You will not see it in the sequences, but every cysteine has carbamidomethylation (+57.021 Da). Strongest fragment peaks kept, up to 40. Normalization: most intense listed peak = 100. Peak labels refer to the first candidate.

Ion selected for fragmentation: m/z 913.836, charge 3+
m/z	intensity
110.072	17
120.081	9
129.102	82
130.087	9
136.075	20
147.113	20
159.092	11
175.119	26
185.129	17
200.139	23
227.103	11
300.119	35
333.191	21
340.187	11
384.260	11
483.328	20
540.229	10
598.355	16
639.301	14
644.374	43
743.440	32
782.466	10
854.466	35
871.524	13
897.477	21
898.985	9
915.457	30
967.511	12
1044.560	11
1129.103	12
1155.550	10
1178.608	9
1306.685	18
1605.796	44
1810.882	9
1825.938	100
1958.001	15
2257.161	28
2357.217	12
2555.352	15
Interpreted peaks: 175.119 = y1, 185.129 = b2, 384.260 = b4, 483.328 = b5, 598.355 = b6, 644.374 = y6, 743.440 = y7, 782.466 = b8, 871.524 = y8, 915.457 = y16^2, 1129.103 = y20^2, 1178.608 = y21^2, 1958.001 = y17, 2257.161 = y20, 2555.352 = y23
Rank 1: LAAKVDAIKDTLENEEQKVGAEIVR (strong, 90%)
Modified residues: none; Share of listed intensity explained: 34%; From protein: RuBisCO large subunit-binding protein subunit beta, chloroplastic (LOC100837414, I1H1D0); Residues: 475-499; Species: Brachypodium distachyon; Residues the ladder does not order: L1-A2, A3-K4, A7-I8, D10-Q17, G20-V24

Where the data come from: Sampled organism(s): Brachypodium distachyon. The sample: material: leaf; health: healthy; extract: co-immunoprecipitation eluate, in-gel trypsin digest. The peptides result from digestion with trypsin. Run on Q Exactive HF. Fragments with a clear isotope pattern were recalculated as singly charged ions.